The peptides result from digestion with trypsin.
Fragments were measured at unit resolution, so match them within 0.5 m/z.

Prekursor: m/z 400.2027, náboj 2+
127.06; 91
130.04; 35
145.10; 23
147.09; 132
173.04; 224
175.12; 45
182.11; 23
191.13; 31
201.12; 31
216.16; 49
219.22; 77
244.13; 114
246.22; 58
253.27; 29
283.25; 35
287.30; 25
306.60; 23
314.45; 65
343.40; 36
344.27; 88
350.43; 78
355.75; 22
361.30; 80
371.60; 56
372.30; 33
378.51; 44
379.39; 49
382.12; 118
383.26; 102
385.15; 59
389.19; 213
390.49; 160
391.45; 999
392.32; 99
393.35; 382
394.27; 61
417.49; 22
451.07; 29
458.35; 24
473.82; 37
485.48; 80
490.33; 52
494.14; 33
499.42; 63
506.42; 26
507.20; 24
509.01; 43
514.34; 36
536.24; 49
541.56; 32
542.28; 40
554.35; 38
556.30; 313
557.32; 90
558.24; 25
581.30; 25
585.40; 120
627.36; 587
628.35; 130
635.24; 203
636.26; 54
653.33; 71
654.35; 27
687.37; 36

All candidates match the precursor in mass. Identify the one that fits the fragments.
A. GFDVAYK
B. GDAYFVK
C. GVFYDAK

B, sequence GDAYFVK. How many b and y ions does each candidate match? 4 for A, 11 for B and 3 for C.

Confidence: 0.98
Matched peaks: 147.09 (y1+) | 246.22 (y2+) | 393.35 (y3+) | 556.30 (y4+) | 627.36 (y5+) | 173.04 (b2+) | 244.13 (b3+) | 554.35 (b5+) | 653.33 (b6+) | 389.19 (b4-H2O+) | 536.24 (b5-H2O+) | 635.24 (b6-H2O+) | 145.10 (a2+) | 216.16 (a3+) | 391.45 (p-H2O++) | 394.27 (y3+ isotope) | 557.32 (y4+ isotope) | 628.35 (y5+ isotope) | 636.26 (b6-H2O+ isotope) | 654.35 (b6+ isotope)